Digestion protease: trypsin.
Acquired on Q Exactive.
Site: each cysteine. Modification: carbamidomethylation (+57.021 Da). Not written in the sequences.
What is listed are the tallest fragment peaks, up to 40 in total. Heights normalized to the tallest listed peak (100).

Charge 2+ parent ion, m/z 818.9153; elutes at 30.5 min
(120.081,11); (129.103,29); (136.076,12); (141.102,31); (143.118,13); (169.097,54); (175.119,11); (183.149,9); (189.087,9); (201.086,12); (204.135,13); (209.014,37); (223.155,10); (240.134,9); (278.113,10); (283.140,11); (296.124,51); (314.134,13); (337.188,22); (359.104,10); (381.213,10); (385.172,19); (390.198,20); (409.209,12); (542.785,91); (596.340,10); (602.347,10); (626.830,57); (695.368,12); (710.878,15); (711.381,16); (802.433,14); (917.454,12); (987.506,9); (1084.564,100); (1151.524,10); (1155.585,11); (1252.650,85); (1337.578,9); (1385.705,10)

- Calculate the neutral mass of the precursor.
  1635.816 Da, from (m/z − 1.00728) × 2.

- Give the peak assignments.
  204.14 y2+, 390.20 y4+, 602.35 y6+, 802.43 y8+, 987.51 y10+, 1084.56 y11+, 542.79 y11++, 1155.59 y12+, 1252.65 y13+, 626.83 y13++, 710.88 y15++, 314.13 b3+, 385.17 b4+, 129.10 y1-H2O+, 296.12 b3-H2O+, 189.09 a2+, 141.10 int PA-CO, 169.10 int PA, 201.09 int AE, 240.13 int APA, 283.14 int PGQ, 337.19 int PAPA, 711.38 y15++ isotope

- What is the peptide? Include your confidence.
  DTPAPAPGQAELVGEGK (secure, 99%)